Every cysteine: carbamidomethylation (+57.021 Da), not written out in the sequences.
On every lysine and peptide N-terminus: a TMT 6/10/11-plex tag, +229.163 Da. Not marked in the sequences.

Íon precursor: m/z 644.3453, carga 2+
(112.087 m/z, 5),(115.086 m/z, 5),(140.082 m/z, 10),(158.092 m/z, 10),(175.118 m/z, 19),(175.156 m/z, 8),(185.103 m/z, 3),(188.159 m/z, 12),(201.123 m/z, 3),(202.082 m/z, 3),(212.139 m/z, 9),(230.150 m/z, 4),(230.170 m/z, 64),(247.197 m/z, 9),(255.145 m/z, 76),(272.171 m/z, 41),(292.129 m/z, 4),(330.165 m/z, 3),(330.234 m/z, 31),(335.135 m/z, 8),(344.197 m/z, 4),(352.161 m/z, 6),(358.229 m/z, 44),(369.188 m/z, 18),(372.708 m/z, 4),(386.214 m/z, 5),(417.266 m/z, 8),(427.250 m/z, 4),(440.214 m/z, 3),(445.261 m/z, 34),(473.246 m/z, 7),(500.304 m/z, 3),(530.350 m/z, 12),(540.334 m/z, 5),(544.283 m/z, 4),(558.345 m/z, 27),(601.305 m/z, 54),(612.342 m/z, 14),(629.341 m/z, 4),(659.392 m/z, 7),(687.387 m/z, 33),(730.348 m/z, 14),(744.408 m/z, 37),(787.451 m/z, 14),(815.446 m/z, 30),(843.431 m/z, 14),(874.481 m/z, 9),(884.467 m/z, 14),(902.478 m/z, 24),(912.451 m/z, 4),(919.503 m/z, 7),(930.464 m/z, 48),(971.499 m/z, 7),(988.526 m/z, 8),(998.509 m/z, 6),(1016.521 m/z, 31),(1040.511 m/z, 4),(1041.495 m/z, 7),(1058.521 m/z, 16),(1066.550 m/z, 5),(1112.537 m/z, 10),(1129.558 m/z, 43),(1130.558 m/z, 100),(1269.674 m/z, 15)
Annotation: 112.087 = R-NH3 immonium, 158.092 = y1-NH3, 175.118 = y1, 201.123 = int SL, 202.082 = int SN, 230.170 = intact tag, 255.145 = y2-NH3, 272.171 = y2, 330.165 = int SLE, 330.234 = a1, 358.229 = b1, 369.188 = y3-NH3, 386.214 = y3, 417.266 = a2, 427.250 = b2-H2O, 445.261 = b2, 473.246 = y4, 530.350 = a3, 540.334 = b3-H2O, 544.283 = y5, 558.345 = b3, 601.305 = y6, 659.392 = a4, 687.387 = b4, 730.348 = y7, 744.408 = b5, 787.451 = a6, 815.446 = b6, 843.431 = y8, 874.481 = a7, 884.467 = b7-H2O, 902.478 = b7, 912.451 = y9-H2O, 930.464 = y9, 988.526 = a8, 998.509 = b8-H2O, 1016.521 = b8
Candidate peptides: {"QSLEGASNPR": "secure, 99%"}
PTMs: only the fixed ones; Precursor mass error: -1.6 ppm; Explained intensity: 71%; Bond coverage: 9 of 9; From protein: A-kinase anchor protein 1, mitochondrial (Akap1, O08715); Position in protein: 427-436; Species: Mus musculus; Precursor neutral mass: 1286.676 Da

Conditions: Derived from Mus musculus. The digesting enzyme was trypsin. These spectra were measured on Orbitrap Fusion Lumos.